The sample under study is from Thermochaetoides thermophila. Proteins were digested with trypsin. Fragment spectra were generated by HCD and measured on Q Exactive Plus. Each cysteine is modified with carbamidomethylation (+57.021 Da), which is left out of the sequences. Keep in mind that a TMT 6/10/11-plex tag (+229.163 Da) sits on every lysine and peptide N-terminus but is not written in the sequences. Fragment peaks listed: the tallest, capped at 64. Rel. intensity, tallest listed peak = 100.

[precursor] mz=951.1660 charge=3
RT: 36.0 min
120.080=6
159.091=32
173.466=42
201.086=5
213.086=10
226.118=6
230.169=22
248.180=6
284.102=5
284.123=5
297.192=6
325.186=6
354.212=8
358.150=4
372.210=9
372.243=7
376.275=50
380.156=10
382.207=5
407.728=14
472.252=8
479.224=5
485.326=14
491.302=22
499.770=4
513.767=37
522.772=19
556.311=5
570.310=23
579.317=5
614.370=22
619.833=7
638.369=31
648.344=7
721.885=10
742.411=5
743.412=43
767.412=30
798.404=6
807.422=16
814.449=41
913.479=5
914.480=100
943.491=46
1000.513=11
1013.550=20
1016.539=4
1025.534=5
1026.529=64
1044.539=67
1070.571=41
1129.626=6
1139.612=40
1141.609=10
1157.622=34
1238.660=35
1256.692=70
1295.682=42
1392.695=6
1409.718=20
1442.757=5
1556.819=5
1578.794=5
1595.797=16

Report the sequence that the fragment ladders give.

Precursor m/z 951.1660 at 3+ works out to 2850.476 Da neutral mass.

Stepping through the y ions from the C-terminus, beginning from water plus a proton (19.018):
y1 376.275: +357.257 = K(+229.16)
y2 491.302: +115.027 = D
y3 638.369: +147.067 = F
y4 767.412: +129.043 = E
y5 914.480: +147.068 = F
y6 1013.550: +99.070 = V
y7 1070.571: +57.021 = G
y8 1141.609: +71.038 = A
y9 1238.660: +97.051 = P
y10 1295.682: +57.022 = G
y11 1409.718: +114.036 = N
y12 1595.797: +186.079 = W
Delta (MH+ - last y): 1255.69 = an open gap

b series, N-terminal residue first, counted from a proton (1.007):
b2 372.243: +371.236 = tentatively A + A, after taking off the terminal +229.16
b3 485.326: +113.083 = L/I
b4 614.370: +129.044 = E
b5 743.412: +129.042 = E
b6 814.449: +71.037 = A
b7 943.491: +129.042 = E
b8 1044.539: +101.048 = T
b9 1157.622: +113.083 = L/I
b10 1256.692: +99.070 = V
b12 1556.819: +300.127 = a gap consistent with H + Y, or N + W

What the steps support is <gap 371.236>LEEAETLVWNGPAGVFEFDK; they leave the rest open. I and L are not distinguished.

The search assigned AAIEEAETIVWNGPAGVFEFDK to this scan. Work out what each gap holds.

371.236 Da is (tmt)-AA, whose residues add up to 371.237.
Peptide mass: 2850.485 Da (calculated).

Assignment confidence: 0.99
Annotated peaks:
376.28,y1 +K
491.30,y2 +D
638.37,y3 +F
767.41,y4 +E
914.48,y5 +F
1013.55,y6 +V
1070.57,y7 +G
1141.61,y8 +A
1238.66,y9 +P
619.83,y9²⁺
1295.68,y10 +G
648.34,y10²⁺
1409.72,y11 +N
1595.80,y12 +W
798.40,y12²⁺
372.24,b2 +AA
485.33,b3 +I
614.37,b4 +E
743.41,b5 +E
814.45,b6 +A
943.49,b7 +E
1044.54,b8 +T
1157.62,b9 +I
1256.69,b10 +V
1556.82,b12 +WN
1392.70,y11-NH3
1026.53,b8-H2O
1139.61,b9-H2O
1016.54,a8
1129.63,a9
201.09,int(EA)
226.12,int(GPA)
325.19,int(PAGV)
358.15,int(WNG)
472.25,int(PAGVF)
120.08,imm(F)
159.09,imm(W)
230.17,intact tag